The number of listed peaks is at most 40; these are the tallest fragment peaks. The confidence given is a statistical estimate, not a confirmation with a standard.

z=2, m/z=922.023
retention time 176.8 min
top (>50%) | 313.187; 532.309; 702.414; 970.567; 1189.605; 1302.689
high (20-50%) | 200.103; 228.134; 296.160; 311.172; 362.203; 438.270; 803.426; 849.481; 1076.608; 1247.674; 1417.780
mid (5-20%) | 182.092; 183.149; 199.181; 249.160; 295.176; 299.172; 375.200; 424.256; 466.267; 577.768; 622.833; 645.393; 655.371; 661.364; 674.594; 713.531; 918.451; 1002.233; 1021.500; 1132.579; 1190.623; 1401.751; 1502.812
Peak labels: 362.203 -> y4, 532.309 -> y6, 645.393 -> y7, 702.414 -> y8, 849.481 -> y9, 1076.608 -> y12, 1247.674 -> y14, 1417.780 -> y16, 200.103 -> b2, 313.187 -> b3, 182.092 -> b2-H2O, 295.176 -> b3-H2O, 296.160 -> b3-NH3, 466.267 -> b5-NH3, 299.172 -> int GLGA
Assignment: QALLGLGNGGLFGLGLGASK (prob. 0.99)
Modified residues: none; Chemical formula: C83H139N23O24; Theoretical neutral mass: 1842.0363 Da; Share of listed intensity explained: 47%; Backbone bonds with an ion: 10 of 19; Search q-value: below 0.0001; From protein: Probable peptidoglycan glycosyltransferase FtsW (ftsW, Q8KGD3); Position in protein: 236-255; Protein's organism: Chlorobaculum tepidum; Measured neutral mass: 1842.031 Da; Stretches of unproven order: Q1-A2, G5-L6, G7-N8, G9-L11, G15-L16, G17-K20
Likely interfering peptide: IGGLTVLGTIDVISEAER [z=2] - 228.134 -> b3, 375.200 -> y3, 803.426 -> y7, 918.451 -> y8, 1132.579 -> y10, 1189.605 -> y11, 1302.689 -> y12, 1401.751 -> y13, 1502.812 -> y14

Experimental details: This sample is of Chlorobaculum tepidum TLS origin. Experimental condition: material: whole cell lysate; time: 40 hours post incubation. Proteolysis was carried out with trypsin. Dissociation method: HCD.